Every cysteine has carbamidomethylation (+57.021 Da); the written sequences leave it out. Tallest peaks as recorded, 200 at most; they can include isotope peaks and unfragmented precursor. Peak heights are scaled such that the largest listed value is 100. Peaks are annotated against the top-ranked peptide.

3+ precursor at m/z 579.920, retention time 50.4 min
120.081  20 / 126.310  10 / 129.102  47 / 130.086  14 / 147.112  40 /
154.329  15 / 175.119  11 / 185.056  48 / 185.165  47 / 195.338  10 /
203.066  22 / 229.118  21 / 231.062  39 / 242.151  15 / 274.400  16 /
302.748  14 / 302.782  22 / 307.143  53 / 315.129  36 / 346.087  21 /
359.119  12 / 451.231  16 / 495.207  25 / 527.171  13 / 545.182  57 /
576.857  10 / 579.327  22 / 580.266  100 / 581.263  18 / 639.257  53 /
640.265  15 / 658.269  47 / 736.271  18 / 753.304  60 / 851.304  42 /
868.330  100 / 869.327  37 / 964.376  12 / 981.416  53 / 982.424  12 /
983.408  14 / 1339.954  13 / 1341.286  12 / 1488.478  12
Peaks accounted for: 147.112: y1, 307.143: y2, 495.207: y4, 639.257: y6, 753.304: y7, 868.330: y8, 981.416: y9, 231.062: b2, 346.087: b3, 545.182: b6, 658.269: b7, 129.102: y1-H2O, 130.086: y1-NH3, 736.271: y7-NH3, 851.304: y8-NH3, 964.376: y9-NH3, 527.171: b6-H2O, 203.066: a2, 229.118: ID internal, 242.151: GAL internal, 315.129: DAGA internal, 359.119: DDAG internal, 640.265: y6 M+1, 869.327: y8 M+1, 982.424: y9 M+1
Interpretation: DDDAGALVIDNGSGMCK
Est. probability: 0.99
Calculated mass: 1736.7345 Da | Intensity explained: 67% | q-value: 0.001 | Taxon: Drosophila melanogaster | Precursor neutral mass: 1736.738 Da | Order taken from the database: A4-A6, G12-S13, G14-M15

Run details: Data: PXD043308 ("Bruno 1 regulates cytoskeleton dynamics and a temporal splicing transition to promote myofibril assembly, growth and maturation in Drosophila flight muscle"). The sample was taken from Drosophila melanogaster. Sample conditions: material: flight muscle. Digestion: trypsin. The measurements used Q Exactive HF as the mass spectrometer and HCD for fragmentation.